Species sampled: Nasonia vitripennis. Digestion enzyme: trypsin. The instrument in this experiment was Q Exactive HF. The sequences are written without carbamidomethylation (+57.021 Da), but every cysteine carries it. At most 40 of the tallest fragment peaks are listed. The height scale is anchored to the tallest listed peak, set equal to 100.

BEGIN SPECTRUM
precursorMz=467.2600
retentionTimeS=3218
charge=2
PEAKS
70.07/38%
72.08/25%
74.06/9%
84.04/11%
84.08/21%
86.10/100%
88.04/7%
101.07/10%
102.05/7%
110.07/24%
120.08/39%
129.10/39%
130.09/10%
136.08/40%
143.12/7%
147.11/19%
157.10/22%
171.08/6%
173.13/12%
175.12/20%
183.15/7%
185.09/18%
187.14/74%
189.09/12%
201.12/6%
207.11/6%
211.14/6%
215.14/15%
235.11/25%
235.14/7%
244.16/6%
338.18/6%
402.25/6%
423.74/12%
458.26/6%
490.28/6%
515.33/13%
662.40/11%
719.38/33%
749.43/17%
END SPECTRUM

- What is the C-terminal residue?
  R (arginine).

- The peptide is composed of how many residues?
  Peptide length = 8 residues.

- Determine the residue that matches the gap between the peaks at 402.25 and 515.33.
  Observed difference: 113.08. Matching residue: leucine or isoleucine (L/I). Residue mass: 113.08.

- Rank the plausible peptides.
  1. SPSFINLR: high

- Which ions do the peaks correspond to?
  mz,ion
86.10,immonium L/I
120.08,immonium F
70.07,immonium P
235.11,internal SF
157.10,a2
175.12,y1
185.09,b2
749.43,y6
515.33,y4
423.74,y7^2
662.40,y5
458.26,parent-H2O^2
207.11,internal SF-CO
402.25,y3

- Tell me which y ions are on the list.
  y1, y3, y4, y5, y6 and y7.

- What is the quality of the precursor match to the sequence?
  -2.7 ppm, based on a calculated m/z of 467.2613.